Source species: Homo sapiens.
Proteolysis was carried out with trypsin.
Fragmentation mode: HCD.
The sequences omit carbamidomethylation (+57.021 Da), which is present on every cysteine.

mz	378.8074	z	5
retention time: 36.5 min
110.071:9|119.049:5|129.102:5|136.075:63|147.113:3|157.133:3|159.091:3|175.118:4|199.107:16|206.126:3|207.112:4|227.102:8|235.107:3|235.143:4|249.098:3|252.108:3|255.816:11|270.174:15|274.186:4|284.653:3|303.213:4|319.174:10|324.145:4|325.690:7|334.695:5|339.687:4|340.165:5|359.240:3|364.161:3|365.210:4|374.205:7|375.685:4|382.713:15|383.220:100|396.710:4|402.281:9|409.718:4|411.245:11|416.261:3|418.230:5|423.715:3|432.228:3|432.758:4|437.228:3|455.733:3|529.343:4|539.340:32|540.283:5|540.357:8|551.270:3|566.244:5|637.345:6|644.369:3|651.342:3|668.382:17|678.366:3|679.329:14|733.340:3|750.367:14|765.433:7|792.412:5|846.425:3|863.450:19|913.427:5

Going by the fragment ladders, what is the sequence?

The neutral mass is 1889.001 Da for the 5+ precursor at m/z 378.8074.

The y ions, taken from the C-terminus, build up from water plus a proton (19.018):
y1 147.113: +128.095 = K
y2 303.213: +156.100 = R
y3 402.281: +99.068 = V
y4 539.340: +137.059 = H
y5 668.382: +129.042 = E
y6 765.433: +97.051 = P
Remainder from the last y ion to MH+: 1124.57 = an unresolved gap

b ions in order from the N-terminus, measured from a proton (1.007):
b ion 437.228: +436.221 = an unresolved gap
b ion 551.270: +114.042 = N
b ion 679.329: +128.059 = Q
b ion 792.412: +113.083 = L/I
b ion 863.450: +71.038 = A

Joining the ladders at b 863.450 and y 765.433: 262.13 = a gap that fits V + Y (order open)

What the steps support is [436.221]NQLA[262.13]PEHVRK; they leave the rest open. Any L could be I.

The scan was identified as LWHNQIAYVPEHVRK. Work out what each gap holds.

436.221: LWH, 436.222 by calculation
262.13: YV, 262.132 by calculation
Total: 1889.006 Da calculated, 1889.001 Da from the precursor.

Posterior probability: 0.99
Ion assignments: immonium H 110.071 | y1-H2O 129.102 | immonium Y 136.075 | y1 147.113 | immonium W 159.091 | internal PE-CO 199.107 | internal AY-CO 207.112 | internal PE 227.102 | internal AY 235.107 | internal HN 252.108 | y6^3+ 255.816 | y4^2+ 270.174 | y2 303.213 | internal WH 324.145 | y5-H2O^2+ 325.690 | y5^2+ 334.695 | b5^2+ 340.165 | internal PEH 364.161 | y6^2+ 383.220 | b6^2+ 396.710 | y3 402.281 | b7-NH3^2+ 423.715 | b7^2+ 432.228 | y7^2+ 432.758 | b3 437.228 | y4 539.340 | b4 551.270 | internal WHNQ 566.244 | y5 668.382 | b5 679.329 | y6 765.433 | b6 792.412 | b7-NH3 846.425 | b7 863.450